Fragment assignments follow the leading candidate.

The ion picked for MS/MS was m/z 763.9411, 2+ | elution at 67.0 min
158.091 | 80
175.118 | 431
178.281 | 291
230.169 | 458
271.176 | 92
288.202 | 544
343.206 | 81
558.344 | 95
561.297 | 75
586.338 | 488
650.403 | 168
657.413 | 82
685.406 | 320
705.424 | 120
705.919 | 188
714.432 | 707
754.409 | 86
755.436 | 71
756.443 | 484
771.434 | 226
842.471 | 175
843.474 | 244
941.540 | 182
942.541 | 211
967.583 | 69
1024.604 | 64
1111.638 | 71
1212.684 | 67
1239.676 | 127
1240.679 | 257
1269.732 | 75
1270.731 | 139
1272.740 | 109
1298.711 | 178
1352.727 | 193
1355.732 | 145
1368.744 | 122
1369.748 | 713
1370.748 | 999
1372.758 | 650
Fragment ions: y1 = 175.12 | y2 = 288.20 | y5 = 561.30 | y7 = 771.43 | y8 = 842.47 | y9 = 941.54 | b2 = 586.34 | b3 = 685.41 | b4 = 756.44 | b9 = 1239.68 | y1-NH3 = 158.09 | y2-NH3 = 271.18 | y7-NH3 = 754.41 | a2 = 558.34 | a3 = 657.41 | whole tag = 230.17 | y9 iso1 = 942.54
Candidate sequences: {"(tmt)-QK(succ)VAPLGSELR": 0.90}
Modified residues: a TMT 6/10/11-plex tag on the N-terminus and succinylation on K2
Molecular formula: C64[13C]4H116N17[15N]O21
Calculated monoisotopic mass: 1525.8667 Da
Mass error: +0.6 ppm
Intensity explained: 42%
Backbone bonds with an ion: 6 of 10
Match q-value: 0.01

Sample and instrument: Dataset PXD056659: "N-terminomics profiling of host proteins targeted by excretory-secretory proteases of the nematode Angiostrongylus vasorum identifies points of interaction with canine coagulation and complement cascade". Organisms in this study: Canis lupus familiaris and Angiostrongylus vasorum. The study asks which canine blood proteins are cleaved by excretory/secretory proteins (ESP, containing proteases) of the nematode Angiostrongylus vasorum. Plasma and serum from 5 healthy dogs were incubated with ESP or PBS. N-terminal peptides were enriched by TAILS with TMT10plex labelling, so each run holds all 10 samples of one material, injected in technical triplicate. ProteoMiner enrichment, reduction/alkylation, TMT10plex N-terminal labelling, pooling, trypsin digestion, HPG-ALD polymer negative selection (TAILS), C18 cleanup; nanoLC C18 Orbitrap Fusion Lumos DDA, HCD, positive mode. Recorded for this sample: material: serum; health: healthy; tmt channels: Angiostrongylus vasorum ESP-treated and PBS control, 5 dogs each; extract: post-polymer N-terminal peptides (TAILS). Enzyme used for proteolysis: trypsin. Mass spectrometer: Orbitrap Fusion Lumos. Fragmentation method: HCD.